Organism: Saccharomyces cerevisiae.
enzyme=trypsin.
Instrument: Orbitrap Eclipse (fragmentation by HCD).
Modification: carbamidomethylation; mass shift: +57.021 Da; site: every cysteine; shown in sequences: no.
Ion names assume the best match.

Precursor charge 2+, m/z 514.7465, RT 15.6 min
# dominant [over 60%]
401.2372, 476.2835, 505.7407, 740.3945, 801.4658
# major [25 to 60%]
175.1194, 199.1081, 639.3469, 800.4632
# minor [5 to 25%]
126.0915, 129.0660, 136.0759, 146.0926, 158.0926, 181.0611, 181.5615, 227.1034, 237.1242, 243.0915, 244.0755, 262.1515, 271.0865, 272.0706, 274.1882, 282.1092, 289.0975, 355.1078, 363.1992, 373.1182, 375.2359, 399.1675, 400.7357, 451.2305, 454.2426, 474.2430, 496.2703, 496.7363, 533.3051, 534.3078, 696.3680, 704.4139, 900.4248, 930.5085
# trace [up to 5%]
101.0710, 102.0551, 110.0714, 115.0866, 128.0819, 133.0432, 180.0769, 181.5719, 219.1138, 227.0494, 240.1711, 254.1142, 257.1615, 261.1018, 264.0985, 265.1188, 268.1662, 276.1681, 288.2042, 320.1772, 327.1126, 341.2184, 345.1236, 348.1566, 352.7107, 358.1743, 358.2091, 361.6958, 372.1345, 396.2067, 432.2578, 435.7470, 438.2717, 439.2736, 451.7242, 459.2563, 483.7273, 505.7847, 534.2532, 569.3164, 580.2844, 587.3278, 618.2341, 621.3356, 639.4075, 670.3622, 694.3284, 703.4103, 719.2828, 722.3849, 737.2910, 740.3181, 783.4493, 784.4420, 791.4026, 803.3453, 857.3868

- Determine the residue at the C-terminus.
  Arginine (R)

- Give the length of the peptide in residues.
  Residues: 8.

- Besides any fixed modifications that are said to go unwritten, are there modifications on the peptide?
  No modifications to list.

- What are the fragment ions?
  175.1194 is y1 +R | 274.1882 is y2 +V | 375.2359 is y3 +T | 476.2835 is y4 +T | 639.3469 is y5 +Y | 320.1772 is y5^2 | 740.3945 is y6 +T | 900.4248 is y7 +C | 289.0975 is b2 +QC | 158.0926 is y1-NH3 | 257.1615 is y2-NH3 | 358.2091 is y3-NH3 | 459.2563 is y4-NH3 | 621.3356 is y5-H2O | 722.3849 is y6-H2O | 361.6958 is y6-H2O^2 | 271.0865 is b2-H2O | 272.0706 is b2-NH3 | 372.1345 is b3-H2O | 373.1182 is b3-NH3 | 737.2910 is b6-H2O | 101.0710 is a1 | 261.1018 is a2 | 505.7407 is parent-H2O^2 | 237.1242 is int(TY-CO) | 265.1188 is int(TY) | 133.0432 is imm. C(cam) | 136.0759 is imm. Y

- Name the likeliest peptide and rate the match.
  QCTYTTVR (near certain, 99%)

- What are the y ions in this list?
  y1, y2, y3, y4, y5, y6 and y7.

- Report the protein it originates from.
  Mitochondrial dicarboxylate transporter (DIC1, Q06143), residues 78 to 85.

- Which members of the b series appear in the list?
  b2.